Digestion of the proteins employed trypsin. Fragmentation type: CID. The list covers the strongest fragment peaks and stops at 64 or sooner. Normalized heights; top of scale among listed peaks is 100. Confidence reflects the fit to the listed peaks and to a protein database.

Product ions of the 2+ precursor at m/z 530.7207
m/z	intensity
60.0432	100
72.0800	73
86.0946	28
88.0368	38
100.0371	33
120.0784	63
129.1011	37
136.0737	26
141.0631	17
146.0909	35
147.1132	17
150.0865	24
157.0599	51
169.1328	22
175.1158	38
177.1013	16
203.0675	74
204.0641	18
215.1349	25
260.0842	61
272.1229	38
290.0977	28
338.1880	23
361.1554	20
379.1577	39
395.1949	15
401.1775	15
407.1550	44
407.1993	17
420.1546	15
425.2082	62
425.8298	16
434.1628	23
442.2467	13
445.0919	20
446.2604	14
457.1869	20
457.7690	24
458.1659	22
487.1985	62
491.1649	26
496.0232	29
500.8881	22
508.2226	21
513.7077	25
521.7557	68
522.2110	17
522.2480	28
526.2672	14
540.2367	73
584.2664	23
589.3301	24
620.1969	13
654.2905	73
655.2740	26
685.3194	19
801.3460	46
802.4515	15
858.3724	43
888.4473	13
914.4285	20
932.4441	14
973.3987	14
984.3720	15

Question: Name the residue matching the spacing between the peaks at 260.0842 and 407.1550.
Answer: The two peaks differ by 147.0708; this matches phenylalanine (F), residue mass 147.0684.

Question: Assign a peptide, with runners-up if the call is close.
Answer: SN(deam)GFNDSYR
Confidence in the match: firm, 98%

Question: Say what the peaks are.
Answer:
- a1, 60.0432
- Imm-F, 120.0784
- Imm-Y, 136.0737
- y1, 175.1158
- b2, 203.0675
- b3, 260.0842
- y2, 338.1880
- a4, 379.1577
- y6²⁺, 401.1775
- b4, 407.1550
- y3-H2O, 407.1993
- y3, 425.2082
- int(N(deam)GFN), 434.1628
- y8²⁺, 487.1985
- precursor-NH3²⁺, 522.2110
- y4, 540.2367
- y5, 654.2905
- y6, 801.3460
- y7, 858.3724
- y8, 973.3987

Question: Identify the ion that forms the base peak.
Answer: Peak at m/z 60.0432, assigned a1: the first residue (S), charge 1+, minus CO.